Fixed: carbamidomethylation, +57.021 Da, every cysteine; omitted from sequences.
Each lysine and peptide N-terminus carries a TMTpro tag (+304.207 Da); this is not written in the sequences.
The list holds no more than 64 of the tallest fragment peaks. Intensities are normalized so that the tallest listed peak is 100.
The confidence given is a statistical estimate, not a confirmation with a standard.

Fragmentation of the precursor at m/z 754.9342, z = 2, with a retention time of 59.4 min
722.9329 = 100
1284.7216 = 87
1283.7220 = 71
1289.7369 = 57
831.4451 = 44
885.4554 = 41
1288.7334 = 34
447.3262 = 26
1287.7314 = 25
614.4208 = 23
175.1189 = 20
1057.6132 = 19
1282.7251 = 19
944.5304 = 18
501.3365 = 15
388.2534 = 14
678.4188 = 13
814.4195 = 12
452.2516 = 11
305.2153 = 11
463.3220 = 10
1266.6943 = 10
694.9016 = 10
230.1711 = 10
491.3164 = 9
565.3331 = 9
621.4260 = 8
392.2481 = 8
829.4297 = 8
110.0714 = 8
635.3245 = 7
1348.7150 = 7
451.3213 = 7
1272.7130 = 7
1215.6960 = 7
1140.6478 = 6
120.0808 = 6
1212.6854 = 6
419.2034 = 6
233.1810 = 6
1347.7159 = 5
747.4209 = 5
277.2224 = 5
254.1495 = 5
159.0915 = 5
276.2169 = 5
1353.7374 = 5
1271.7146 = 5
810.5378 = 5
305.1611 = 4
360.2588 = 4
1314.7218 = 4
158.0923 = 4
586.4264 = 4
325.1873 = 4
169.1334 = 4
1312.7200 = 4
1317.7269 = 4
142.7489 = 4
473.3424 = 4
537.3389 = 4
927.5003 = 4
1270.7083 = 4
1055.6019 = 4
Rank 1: M(+15.99)ILPVGAANFR, probability 99%
Mods: oxidation on M1 | Precursor mass error: +2.2 ppm | Share of listed intensity explained: 38% | Protein's organism: Homo sapiens | Neutral mass: 1507.854 Da | Cleavage: one end was not made by the enzyme
Identified fragments: 175.1189 is y1 +R; 635.3245 is y6; 831.4451 is y8 +PV; 944.5304 is y9 +L; 1057.6132 is y10 +I; 452.2516 is b1 +M(+15.99); 565.3331 is b2 +I; 678.4188 is b3 +L; 158.0923 is y1-NH3; 305.1611 is y2-NH3; 419.2034 is y3-NH3; 814.4195 is y8-NH3; 927.5003 is y9-NH3; 501.3365 is b2-CH4SO; 614.4208 is b3-CH4SO; 810.5378 is b5-CH4SO; 1317.7269 is b10-NH3; 537.3389 is a2; 722.9329 is p-CH4SO^2+; 254.1495 is int PVG; 325.1873 is int PVGA; 120.0808 is F immonium; 305.2153 is cleaved tag

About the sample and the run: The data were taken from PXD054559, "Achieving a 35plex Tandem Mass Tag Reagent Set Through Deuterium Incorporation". Sample source (organism): Homo sapiens. The sample: material: cells. Digestion enzyme: trypsin. Dissociation method: HCD.